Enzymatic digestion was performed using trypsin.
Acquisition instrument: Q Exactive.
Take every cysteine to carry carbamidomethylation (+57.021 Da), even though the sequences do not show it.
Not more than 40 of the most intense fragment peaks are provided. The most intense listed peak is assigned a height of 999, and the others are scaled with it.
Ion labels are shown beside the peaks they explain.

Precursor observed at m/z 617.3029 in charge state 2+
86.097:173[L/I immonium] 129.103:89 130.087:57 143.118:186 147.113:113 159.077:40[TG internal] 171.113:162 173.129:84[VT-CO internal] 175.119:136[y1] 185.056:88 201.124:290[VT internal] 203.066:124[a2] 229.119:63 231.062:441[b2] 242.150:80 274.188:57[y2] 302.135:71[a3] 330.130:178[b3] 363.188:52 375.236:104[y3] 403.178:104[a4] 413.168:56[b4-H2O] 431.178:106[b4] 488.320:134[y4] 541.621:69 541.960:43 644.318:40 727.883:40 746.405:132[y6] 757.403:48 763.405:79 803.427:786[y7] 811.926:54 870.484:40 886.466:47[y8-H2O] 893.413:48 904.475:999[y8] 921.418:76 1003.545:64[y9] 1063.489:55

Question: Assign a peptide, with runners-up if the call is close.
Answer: DDVTGEELTVR - 99%

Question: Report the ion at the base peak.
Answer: The ion at m/z 904.475 is y8, corresponding to the last 8 residues (TGEELTVR), charge 1+.

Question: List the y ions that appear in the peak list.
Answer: y1, y2, y3, y4, y6, y7, y8 and y9.

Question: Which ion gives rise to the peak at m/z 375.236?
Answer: m/z 375.236: y3, the last 3 residues (TVR), charge 1+.

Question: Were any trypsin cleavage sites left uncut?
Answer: Missed sites: 0.